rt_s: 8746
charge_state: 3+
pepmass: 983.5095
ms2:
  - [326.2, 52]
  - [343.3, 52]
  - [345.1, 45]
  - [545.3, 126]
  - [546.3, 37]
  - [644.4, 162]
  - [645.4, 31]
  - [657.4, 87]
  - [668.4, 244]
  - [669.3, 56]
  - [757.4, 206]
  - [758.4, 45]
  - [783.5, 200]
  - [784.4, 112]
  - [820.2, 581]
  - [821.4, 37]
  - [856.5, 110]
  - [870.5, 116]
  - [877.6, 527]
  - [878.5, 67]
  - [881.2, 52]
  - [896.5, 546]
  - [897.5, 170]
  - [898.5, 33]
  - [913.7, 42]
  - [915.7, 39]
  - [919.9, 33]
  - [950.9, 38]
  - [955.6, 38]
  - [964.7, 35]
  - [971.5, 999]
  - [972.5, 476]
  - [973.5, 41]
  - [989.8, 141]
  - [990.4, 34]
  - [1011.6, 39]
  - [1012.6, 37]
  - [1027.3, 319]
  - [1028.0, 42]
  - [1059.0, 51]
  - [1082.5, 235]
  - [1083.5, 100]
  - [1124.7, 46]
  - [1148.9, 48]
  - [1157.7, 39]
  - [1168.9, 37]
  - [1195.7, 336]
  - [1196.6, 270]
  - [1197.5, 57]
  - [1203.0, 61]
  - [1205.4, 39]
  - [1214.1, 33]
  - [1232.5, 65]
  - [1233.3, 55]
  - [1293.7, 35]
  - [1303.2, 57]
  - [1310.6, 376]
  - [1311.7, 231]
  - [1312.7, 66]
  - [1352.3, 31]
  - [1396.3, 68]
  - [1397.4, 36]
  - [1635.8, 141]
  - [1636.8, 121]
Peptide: [TMT6plex]-DAEVIVDWRPLDDALDSSSILYAR, 0.99
Elemental formula: C128[13C]4H207N32[15N]O43
Calculated monoisotopic mass: 2947.5130 Da
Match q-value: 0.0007
Protein's organism: Homo sapiens
Neutral mass: 2947.507 Da
Matched peaks: {"b1": 345.1, "b3": 545.3, "b3+i": 546.3, "b4": 644.4, "b4+i": 645.4, "b9²⁺": 657.4, "b5": 757.4, "b5+i": 758.4, "b12²⁺": 820.2, "b6": 856.5, "b13²⁺": 877.6, "y8": 896.5, "y8+i": 897.5, "b7": 971.5, "b7+i": 972.5, "y17²⁺": 989.8, "y9": 1011.6, "b16²⁺": 1027.3, "y10": 1124.7, "y11": 1195.7, "y11+i": 1196.6, "b20²⁺": 1214.1, "y12": 1310.6, "y12+i": 1311.7, "b22²⁺": 1352.3, "y15": 1635.8, "y15+i": 1636.8}

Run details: The sample under study is from Homo sapiens. Conditions of this sample: fraction: 2. Proteins were cut into peptides with trypsin. How were the spectra acquired? On Orbitrap Fusion Lumos, using CID. Expect fragment mass errors of up to 0.5 m/z.